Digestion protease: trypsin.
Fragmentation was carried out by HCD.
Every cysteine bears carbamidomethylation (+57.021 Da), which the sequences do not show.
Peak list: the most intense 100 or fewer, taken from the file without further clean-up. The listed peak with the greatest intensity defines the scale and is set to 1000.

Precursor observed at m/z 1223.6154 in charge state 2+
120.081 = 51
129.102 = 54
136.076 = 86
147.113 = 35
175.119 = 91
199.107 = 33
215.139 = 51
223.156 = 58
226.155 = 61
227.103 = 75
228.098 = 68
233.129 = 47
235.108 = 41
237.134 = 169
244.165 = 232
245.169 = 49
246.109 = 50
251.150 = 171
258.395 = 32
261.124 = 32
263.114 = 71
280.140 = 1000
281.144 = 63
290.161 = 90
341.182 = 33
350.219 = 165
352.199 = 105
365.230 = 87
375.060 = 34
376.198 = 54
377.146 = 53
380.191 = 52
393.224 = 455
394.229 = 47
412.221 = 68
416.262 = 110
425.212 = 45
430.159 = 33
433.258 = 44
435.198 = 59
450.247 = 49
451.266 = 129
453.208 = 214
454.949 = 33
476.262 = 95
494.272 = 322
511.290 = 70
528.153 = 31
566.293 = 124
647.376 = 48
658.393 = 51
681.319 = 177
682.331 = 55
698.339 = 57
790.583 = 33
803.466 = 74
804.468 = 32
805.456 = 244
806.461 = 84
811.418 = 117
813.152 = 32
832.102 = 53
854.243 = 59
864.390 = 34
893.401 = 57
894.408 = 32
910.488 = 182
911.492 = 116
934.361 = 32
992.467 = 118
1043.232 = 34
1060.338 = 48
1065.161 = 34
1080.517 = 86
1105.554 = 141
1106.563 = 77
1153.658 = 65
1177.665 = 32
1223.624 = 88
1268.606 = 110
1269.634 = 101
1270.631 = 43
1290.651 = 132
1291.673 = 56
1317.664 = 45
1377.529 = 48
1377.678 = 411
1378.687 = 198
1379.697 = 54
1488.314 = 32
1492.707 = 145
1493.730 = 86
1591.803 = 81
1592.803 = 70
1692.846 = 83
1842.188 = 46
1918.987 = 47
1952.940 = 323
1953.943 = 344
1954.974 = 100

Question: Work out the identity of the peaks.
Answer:
y1: 175.119
y3: 416.262
y5: 658.393
y6: 805.456
y8: 1080.517
y10: 1290.651
y11: 1377.678
y12: 1492.707
y16: 1952.940
b2: 280.140
b3: 393.224
b4: 494.272
b4-H2O: 476.262
a3: 365.230
int(TP): 199.107
int(LT): 215.139
int(HL-CO): 223.156
int(PY-CO): 233.129
int(HL): 251.150
int(PY): 261.124
int(HLT): 352.199
Imm-F: 120.081
Imm-Y: 136.076
b2 isotope: 281.144
b3 isotope: 394.229
y6 isotope: 806.461
y11 isotope: 1378.687
y11 2nd isotope: 1379.697
y16 isotope: 1953.943

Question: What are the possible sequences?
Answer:
#1 [Carbamyl]-VHLTPYTVDSPICDFLELQR (90%)

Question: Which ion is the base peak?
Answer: The m/z 280.140 peak is b2, meaning the first 2 residues (VH), charge 1+.